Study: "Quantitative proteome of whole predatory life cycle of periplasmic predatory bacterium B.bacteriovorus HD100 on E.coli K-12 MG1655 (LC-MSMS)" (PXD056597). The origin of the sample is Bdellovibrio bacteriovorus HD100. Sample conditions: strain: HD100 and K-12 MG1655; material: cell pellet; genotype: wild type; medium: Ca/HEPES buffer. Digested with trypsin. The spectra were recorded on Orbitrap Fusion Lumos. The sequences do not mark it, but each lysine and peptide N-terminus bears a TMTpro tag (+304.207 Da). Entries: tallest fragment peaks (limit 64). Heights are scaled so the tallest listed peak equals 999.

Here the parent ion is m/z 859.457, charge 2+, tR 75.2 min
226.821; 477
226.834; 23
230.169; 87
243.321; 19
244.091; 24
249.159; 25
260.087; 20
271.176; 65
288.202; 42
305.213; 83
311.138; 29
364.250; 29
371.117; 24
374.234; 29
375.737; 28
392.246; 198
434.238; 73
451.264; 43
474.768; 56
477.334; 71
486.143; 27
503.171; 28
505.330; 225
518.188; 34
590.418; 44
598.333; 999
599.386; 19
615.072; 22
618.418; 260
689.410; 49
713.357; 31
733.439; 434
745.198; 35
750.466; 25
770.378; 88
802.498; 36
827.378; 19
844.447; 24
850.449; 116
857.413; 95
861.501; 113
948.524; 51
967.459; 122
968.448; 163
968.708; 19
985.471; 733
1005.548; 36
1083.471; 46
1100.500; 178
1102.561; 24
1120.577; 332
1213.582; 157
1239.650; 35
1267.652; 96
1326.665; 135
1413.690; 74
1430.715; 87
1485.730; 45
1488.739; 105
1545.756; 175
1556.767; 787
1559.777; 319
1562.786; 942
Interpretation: SLIDQSGDFYLR - 0.99
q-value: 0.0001; Residues whose order the peaks leave open: L11-R12
Annotated peaks: y2 (288.202), y3 (451.264), y4 (598.333), y5 (713.357), y6 (770.378), y7 (857.413), y8 (985.471), y9 (1100.500), y10 (1213.582), y11 (1326.665), b1 (392.246), b2 (505.330), b3 (618.418), b4 (733.439), b5 (861.501), b6 (948.524), b7 (1005.548), b8 (1120.577), b9 (1267.652), b10 (1430.715), y2-NH3 (271.176), y3-NH3 (434.238), y8-H2O (967.459), y8-NH3 (968.448), y9-NH3 (1083.471), b8-H2O (1102.561), b10-NH3 (1413.690), a1 (364.250), a2 (477.334), a3 (590.418), a9 (1239.650), p-H2O++ (850.449), int DQ (244.091), int SGD (260.087), int FY (311.138), cleaved tag (305.213)